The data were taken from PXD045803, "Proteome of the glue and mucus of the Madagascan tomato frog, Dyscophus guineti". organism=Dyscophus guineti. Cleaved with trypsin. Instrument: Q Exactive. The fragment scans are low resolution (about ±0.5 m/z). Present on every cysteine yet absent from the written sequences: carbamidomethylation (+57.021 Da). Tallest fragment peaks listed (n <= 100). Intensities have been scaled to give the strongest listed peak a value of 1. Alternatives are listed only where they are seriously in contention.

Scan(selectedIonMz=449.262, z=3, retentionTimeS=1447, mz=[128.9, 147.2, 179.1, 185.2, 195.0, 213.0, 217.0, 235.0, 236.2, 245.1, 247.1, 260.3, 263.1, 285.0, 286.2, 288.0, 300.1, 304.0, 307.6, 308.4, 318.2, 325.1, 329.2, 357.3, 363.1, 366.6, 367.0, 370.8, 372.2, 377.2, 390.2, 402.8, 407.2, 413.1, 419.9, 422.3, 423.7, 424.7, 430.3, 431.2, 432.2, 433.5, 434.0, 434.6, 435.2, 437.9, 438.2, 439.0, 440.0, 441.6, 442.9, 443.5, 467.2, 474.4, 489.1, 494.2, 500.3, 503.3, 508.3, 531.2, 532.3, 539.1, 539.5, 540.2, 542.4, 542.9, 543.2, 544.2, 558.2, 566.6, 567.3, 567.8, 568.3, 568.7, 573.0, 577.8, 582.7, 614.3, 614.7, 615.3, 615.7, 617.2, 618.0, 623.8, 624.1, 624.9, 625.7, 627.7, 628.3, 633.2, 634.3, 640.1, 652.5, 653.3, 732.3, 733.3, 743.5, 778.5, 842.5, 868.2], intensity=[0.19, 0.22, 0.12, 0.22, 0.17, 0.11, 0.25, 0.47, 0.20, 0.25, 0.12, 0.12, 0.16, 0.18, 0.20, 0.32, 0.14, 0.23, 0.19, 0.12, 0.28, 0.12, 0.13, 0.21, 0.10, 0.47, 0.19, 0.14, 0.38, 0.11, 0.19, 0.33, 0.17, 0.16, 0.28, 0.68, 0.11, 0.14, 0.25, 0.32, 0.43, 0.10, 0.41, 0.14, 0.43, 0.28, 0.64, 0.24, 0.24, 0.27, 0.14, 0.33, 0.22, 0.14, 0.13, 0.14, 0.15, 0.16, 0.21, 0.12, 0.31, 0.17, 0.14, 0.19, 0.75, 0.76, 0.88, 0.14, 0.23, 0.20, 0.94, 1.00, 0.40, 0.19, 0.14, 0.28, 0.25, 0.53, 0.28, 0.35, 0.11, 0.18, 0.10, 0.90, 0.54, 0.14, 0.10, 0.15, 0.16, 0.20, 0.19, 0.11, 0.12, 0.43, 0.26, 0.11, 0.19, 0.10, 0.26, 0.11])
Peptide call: VYKIVEAGEPLK
Certainty: 99%
Mods: none
Chemical formula: C63H104N14O18
Calculated mass: 1344.7653 Da
Share of listed intensity explained: 26%
Backbone bonds with an ion: 9 of 11
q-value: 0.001
Protein: PRIT domain-containing protein (A0AAU7BBB6)
Protein positions: 2247-2258
Precursor neutral mass: 1344.764 Da
Explained peaks:
y1: 147.2
a2: 235.0
y2: 260.3
b2: 263.1
y6^2+: 307.6
y3: 357.3
a3 or y7-H2O^2+: 363.1
b6^2+: 366.6
y7^2+: 372.2
b8^2+: 431.2
p-H2O^3+: 443.5
y10^2+: 542.4
y5: 543.2
y5 isotope: 544.2
y6: 614.3
y11^2+: 623.8
b6: 732.3
b6 isotope: 733.3
y8 or b8-H2O: 842.5